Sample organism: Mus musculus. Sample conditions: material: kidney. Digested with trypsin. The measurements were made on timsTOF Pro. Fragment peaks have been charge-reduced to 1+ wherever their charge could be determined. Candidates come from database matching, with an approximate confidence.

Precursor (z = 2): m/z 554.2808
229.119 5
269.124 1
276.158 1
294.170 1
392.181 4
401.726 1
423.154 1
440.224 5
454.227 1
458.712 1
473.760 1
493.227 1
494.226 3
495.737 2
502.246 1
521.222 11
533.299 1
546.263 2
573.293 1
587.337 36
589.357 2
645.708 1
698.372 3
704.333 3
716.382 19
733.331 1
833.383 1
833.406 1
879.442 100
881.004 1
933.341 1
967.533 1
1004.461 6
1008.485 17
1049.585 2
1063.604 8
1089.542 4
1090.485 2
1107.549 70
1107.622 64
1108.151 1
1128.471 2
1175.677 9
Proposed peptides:
  VEYEPK(+86.04)EK: 85%
Calculated monoisotopic mass: 1106.5496 Da | Error: -2.3 ppm | Explained intensity: 68% | From protein: Propionyl-CoA carboxylase alpha chain, mitochondrial (Pcca, Q91ZA3) | Location: 50-57 | Specificity: one end was not made by the enzyme | Order taken from the database: P5-K6, E7-K8
Labelled peaks: [(229.119, "b2"), (276.158, "y2"), (294.170, "y4²⁺"), (392.181, "b3"), (440.224, "y6²⁺"), (493.227, "a4"), (495.737, "y7-H2O²⁺"), (521.222, "b4"), (587.337, "y4"), (698.372, "y5-H2O"), (716.382, "y5"), (879.442, "y6"), (1008.485, "y7"), (1107.549, "parent")]